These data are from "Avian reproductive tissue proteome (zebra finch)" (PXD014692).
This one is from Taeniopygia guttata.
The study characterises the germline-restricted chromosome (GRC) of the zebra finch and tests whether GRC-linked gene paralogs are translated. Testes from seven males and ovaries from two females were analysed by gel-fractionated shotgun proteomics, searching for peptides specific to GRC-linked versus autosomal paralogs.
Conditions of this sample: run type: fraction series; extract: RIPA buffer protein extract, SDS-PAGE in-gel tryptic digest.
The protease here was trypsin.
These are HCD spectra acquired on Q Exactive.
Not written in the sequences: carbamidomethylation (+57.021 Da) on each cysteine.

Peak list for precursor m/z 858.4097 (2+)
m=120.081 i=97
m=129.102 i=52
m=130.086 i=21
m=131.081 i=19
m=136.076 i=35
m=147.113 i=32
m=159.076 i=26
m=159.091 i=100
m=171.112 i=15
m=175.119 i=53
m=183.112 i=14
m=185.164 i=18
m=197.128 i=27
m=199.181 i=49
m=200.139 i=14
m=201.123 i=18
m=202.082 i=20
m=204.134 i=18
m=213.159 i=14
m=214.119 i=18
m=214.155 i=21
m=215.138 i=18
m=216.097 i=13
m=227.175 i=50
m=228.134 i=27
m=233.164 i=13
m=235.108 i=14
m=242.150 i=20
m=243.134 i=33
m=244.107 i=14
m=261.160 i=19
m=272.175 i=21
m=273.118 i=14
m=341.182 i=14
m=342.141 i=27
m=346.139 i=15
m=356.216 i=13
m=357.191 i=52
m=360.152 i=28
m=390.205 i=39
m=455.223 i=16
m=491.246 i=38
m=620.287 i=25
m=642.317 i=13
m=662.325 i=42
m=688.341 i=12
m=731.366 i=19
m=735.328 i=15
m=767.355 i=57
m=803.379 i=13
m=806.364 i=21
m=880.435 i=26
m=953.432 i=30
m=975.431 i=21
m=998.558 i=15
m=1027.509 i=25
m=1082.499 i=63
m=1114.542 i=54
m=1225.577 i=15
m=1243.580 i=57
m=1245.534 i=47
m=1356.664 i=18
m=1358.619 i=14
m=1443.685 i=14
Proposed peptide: SANSLESFIFETQDK
Reliability: very strong
Elemental formula: C75H114N18O28; Theoretical neutral mass: 1714.8050 Da; Protein: Hypoxia up-regulated protein 1 (HYOU1, H0YP50); Observed mass: 1714.805 Da
Fragment assignments: 120.081 = Imm-F | 129.102 = y1-H2O | 130.086 = y1-NH3 | 131.081 = a2 | 147.113 = y1 | 159.076 = b2 | 273.118 = b3 | 342.141 = b4-H2O | 360.152 = b4 | 455.223 = b5-H2O | 491.246 = y4 | 620.287 = y5 | 767.355 = y6 | 880.435 = y7 | 1027.509 = y8 | 1114.542 = y9 | 1225.577 = b11 | 1243.580 = y10 | 1356.664 = y11 | 1443.685 = y12